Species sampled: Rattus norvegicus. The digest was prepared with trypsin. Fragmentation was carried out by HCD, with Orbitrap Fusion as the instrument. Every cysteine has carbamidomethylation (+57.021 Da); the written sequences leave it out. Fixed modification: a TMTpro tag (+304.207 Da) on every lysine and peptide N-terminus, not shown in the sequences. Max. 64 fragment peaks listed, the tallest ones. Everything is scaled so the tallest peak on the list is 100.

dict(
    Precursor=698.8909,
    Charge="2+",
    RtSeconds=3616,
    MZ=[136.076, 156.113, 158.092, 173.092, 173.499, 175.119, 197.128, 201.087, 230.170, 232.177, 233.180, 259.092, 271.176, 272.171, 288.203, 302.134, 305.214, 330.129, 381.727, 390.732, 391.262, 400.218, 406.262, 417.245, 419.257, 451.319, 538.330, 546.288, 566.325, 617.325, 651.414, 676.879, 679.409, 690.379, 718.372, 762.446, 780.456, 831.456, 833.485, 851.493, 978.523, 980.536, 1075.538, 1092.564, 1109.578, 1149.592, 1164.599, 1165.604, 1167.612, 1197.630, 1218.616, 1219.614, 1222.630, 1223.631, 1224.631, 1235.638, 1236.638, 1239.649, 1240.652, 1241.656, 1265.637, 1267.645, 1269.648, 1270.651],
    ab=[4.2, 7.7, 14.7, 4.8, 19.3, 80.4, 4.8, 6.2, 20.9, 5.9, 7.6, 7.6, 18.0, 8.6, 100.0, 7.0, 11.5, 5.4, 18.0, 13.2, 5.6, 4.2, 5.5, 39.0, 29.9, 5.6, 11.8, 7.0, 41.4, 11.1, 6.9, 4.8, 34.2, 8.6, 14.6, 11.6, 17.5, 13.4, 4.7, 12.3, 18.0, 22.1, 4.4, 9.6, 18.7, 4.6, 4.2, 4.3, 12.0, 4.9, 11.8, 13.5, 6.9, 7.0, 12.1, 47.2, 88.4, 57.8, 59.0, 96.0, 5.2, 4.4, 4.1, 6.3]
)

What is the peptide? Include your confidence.
#1 NFITAEELR (prob. 99%)

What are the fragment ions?
158.092 -> y1-NH3 | 173.092 -> TA internal | 175.119 -> y1 | 201.087 -> AE internal | 259.092 -> EE internal | 271.176 -> y2-NH3 | 288.203 -> y2 | 302.134 -> TAE internal | 305.214 -> whole tag | 330.129 -> AEE internal | 391.262 -> a1 | 400.218 -> y3-NH3 | 417.245 -> y3 | 419.257 -> b1 | 538.330 -> a2 | 546.288 -> y4 | 566.325 -> b2 | 617.325 -> y5 | 651.414 -> a3 | 679.409 -> b3 | 690.379 -> prec-NH3 2+ | 718.372 -> y6 | 762.446 -> b4-H2O | 780.456 -> b4 | 831.456 -> y7 | 833.485 -> b5-H2O | 851.493 -> b5 | 978.523 -> y8 | 980.536 -> b6 | 1109.578 -> b7

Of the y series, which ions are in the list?
y1, y2, y3, y4, y5, y6, y7 and y8.

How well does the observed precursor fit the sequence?
The error is -0.7 ppm relative to the theoretical m/z of 698.8914.

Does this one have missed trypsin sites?
None were missed.

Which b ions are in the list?
b1, b2, b3, b4, b5, b6 and b7.